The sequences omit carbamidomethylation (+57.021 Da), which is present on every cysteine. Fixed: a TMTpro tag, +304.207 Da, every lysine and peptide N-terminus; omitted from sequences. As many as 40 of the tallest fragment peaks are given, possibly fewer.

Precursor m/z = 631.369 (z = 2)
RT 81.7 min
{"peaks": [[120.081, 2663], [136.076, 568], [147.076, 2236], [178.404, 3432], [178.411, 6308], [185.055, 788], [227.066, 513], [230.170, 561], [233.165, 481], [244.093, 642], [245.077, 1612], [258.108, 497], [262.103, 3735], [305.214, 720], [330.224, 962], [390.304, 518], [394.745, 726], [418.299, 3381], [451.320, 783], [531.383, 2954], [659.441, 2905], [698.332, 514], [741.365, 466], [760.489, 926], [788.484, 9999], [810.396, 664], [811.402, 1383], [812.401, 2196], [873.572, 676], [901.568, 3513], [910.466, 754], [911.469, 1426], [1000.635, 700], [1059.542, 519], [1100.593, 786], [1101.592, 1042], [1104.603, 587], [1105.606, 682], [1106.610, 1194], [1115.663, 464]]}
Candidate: LLQEIVDQ (99%)
Molecular formula: C50[13C]7H97N11[15N]2O18
Protein: Serine palmitoyltransferase 1 (SPTLC1, O15269)
Residues: 411-418
Taxon: Homo sapiens
Precursor neutral mass: 1260.723 Da
Specificity: one end was not made by the enzyme
Order not fixed by the main ion series: none
Ion assignments: 147.08 (y(1)), 262.10 (y(2)), 418.30 (b(1)), 531.38 (b(2)), 659.44 (b(3)), 788.48 (b(4)), 901.57 (b(5)), 1000.64 (b(6)), 1115.66 (b(7)), 244.09 (y(2)-H2O), 245.08 (y(2)-NH3), 390.30 (a(1)), 760.49 (a(4)), 873.57 (a(5)), 258.11 (internal QE), 305.21 (tag ion)

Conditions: The sample comes from Homo sapiens. Conditions of this sample: strain: HCT116; material: cell lysate; extract: soluble fraction after 48-58 °C heat gradient; multiplexed treatments: water control, O-acetyl-ADP-ribose, ADP-ribose, nicotinamide, NAD, AMP (1 mM each). Enzyme: trypsin. The instrument was Orbitrap Fusion Lumos, and the fragmentation method was HCD.